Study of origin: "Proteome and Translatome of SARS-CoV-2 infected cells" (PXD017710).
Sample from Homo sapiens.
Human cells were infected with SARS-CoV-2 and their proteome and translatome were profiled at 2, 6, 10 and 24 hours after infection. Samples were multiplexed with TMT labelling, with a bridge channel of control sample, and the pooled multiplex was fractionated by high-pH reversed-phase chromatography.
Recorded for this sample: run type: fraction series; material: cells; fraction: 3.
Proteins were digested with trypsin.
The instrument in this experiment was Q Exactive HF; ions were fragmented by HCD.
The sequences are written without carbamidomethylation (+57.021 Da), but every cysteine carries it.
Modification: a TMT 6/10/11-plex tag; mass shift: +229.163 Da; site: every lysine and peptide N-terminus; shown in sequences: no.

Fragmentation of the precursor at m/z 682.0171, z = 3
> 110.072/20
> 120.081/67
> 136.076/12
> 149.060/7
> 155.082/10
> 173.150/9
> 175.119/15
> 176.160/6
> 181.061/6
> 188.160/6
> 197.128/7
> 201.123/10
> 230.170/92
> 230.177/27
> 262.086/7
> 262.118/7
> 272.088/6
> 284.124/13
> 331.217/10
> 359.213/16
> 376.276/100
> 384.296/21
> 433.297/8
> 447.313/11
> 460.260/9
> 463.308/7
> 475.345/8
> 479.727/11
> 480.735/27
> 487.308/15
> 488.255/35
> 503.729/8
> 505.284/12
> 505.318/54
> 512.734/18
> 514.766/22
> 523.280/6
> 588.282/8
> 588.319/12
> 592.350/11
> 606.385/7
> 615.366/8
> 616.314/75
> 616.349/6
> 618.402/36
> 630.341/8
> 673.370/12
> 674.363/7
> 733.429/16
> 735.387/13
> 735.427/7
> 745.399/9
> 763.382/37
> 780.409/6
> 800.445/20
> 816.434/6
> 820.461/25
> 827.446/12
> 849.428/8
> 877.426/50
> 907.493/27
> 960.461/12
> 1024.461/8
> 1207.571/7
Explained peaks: {"376.276": "y1 +K", "505.318": "y2 +E", "618.402": "y3 +L", "733.429": "y4 +D", "820.461": "y5 +S", "907.493": "y6 +S", "359.213": "b1 +E", "488.255": "b2 +E", "616.314": "b3 +Q", "763.382": "b4 +F", "877.426": "b5 +N", "1024.461": "b6 +M(+15.99)", "487.308": "y2-H2O", "960.461": "b6-CH4SO", "331.217": "a1", "460.260": "a2", "588.319": "a3", "735.387": "a4", "849.428": "a5", "201.123": "int. LS", "262.086": "int. NM(+15.99)", "262.118": "int. FN", "120.081": "F immonium", "230.170": "intact tag"}
Peptide: EEQFNM(+15.99)LSSDLEK (near certain, 99%)
Intensity explained: 63% | Bonds covered: 12 of 12 | Measured neutral mass: 2043.029 Da
Another precursor seems to contribute: TEGVGPGVPGEVEMVK, charge 3, m/z 681.71; its peaks: y2 475.345, y3 606.385, b4 616.349, b5 673.370, y4 735.427, b7 827.446